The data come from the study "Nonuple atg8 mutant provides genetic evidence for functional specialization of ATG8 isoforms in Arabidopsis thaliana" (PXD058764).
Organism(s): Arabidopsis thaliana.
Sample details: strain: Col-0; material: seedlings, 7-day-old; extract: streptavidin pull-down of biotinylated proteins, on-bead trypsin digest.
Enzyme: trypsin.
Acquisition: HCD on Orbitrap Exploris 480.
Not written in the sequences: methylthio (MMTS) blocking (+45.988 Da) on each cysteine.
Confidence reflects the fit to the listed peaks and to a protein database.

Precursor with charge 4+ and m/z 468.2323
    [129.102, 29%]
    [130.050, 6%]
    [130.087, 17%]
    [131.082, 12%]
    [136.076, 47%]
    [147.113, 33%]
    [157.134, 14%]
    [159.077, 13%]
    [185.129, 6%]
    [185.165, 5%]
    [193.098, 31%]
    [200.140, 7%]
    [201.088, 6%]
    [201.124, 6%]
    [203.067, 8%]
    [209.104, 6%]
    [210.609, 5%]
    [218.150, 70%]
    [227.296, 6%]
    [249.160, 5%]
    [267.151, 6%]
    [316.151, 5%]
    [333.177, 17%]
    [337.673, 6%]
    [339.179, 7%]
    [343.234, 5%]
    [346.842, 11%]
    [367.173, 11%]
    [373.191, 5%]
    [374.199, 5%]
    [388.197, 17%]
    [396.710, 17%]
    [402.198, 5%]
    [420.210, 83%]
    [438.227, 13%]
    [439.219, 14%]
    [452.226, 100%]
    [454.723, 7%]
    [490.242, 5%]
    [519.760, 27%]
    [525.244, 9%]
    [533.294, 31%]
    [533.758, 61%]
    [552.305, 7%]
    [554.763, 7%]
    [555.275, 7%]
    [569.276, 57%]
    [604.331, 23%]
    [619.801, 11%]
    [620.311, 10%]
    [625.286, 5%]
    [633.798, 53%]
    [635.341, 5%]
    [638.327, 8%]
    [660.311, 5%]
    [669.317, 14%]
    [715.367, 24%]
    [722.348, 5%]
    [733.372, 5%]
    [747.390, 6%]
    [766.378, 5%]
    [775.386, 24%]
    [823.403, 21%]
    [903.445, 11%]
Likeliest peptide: SAAHASLHQYAEALSDAK (prob. 0.99)
Mods: none; Formula: C80H124N24O28; Precursor error: -0.9 ppm; Intensity explained: 79%
Marked peaks: 129.102 (y1-H2O); 130.087 (y1-NH3); 131.082 (a2); 136.076 (imm(Y)); 147.113 (y1); 157.134 (AL-CO internal); 159.077 (b2); 185.129 (AL internal); 200.140 (y2-H2O); 201.088 (AE internal); 201.124 (y2-NH3); 203.067 (SD internal); 209.104 (AH internal); 210.609 (y4 2+); 218.150 (y2); 267.151 (y5 2+); 316.151 (y3-NH3); 333.177 (y3); 339.179 (a4); 367.173 (b4); 388.197 (b8 2+); 402.198 (y4-H2O); 420.210 (y4); 452.226 (b9 2+); 525.244 (b6); 533.294 (y5); 533.758 (b10 2+); 569.276 (b11 2+); 604.331 (y6); 620.311 (b7-H2O); 625.286 (b12-NH3 2+); 633.798 (b12 2+); 638.327 (b7); 660.311 (b13-H2O 2+); 669.317 (b13 2+); 715.367 (y7-H2O); 733.372 (y7); 747.390 (a8); 775.386 (b8); 903.445 (b9)